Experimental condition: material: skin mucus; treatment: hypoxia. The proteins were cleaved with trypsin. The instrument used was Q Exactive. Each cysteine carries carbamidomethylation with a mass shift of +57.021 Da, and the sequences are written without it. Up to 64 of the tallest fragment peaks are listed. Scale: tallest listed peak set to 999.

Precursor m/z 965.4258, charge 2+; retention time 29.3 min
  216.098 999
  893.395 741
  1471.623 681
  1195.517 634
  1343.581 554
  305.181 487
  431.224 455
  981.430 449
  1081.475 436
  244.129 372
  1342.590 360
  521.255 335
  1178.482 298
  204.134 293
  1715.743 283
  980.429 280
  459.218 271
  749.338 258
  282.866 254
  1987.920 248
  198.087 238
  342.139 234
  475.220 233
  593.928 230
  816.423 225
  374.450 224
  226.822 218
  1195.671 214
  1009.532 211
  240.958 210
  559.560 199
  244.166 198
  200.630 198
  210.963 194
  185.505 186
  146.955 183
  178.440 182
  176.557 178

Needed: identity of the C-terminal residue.
The residue is lysine (K).

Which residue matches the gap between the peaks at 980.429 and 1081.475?
Taking the difference yields 101.046, in agreement with threonine (T), residue mass 101.048.

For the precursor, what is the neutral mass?
Take the m/z, subtract 1.00728, multiply what remains by 2, and you get 1928.837 Da.

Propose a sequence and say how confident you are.
* SQSGVEFNTSGSNNTDTGK (prob. 0.99)

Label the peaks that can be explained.
b2	216.098
y9	893.395
y14	1471.623
y12	1195.517
y3	305.181
a5	431.224
y11	1081.475
SGV internal	244.129
y13	1342.590
y5	521.255
y12-NH3	1178.482
y2	204.134
y10	980.429
b5	459.218
y7	749.338
b2-H2O	198.087
b4-H2O	342.139

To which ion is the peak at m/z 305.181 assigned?
m/z 305.181 corresponds to y3, i.e. the last 3 residues (TGK), charge 1+.